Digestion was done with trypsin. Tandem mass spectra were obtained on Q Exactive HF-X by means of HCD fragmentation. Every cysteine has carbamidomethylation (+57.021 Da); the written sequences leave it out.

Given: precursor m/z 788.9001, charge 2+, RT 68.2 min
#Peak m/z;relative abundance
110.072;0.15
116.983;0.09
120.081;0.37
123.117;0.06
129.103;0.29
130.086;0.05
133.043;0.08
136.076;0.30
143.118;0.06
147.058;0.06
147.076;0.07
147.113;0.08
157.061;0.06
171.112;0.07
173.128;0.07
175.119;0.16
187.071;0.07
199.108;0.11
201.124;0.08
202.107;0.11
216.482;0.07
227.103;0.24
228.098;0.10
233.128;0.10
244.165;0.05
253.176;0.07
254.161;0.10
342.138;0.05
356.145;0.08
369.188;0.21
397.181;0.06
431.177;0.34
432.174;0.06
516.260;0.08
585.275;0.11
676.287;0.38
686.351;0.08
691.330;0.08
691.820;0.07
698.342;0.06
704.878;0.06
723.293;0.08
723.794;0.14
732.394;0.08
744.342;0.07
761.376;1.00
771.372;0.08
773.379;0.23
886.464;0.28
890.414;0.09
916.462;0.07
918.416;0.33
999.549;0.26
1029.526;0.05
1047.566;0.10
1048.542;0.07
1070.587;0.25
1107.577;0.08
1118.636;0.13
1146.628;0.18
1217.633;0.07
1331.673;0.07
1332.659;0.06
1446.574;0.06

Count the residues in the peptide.
The peptide is 16 residues long.

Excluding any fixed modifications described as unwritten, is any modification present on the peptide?
No modification to report.

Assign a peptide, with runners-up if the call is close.
SSAGGFALLSRVPEEG, secure, 99%

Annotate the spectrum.
immonium F	120.081
a2	147.076
b2-H2O	157.061
y2-H2O	187.071
b3-H2O	228.098
b5-H2O	342.138
int(PEE)	356.145
y4	431.177
y6	686.351
y7	773.379
y8	886.464
y9	999.549
b11	1047.566
y10	1070.587
a12	1118.636
b12	1146.628

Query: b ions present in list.
b11 and b12.

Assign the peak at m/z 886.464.
Peak m/z 886.464 -> y8: the last 8 residues (LSRVPEEG), charge 1+.

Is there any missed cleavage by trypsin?
1 left uncut: after R11.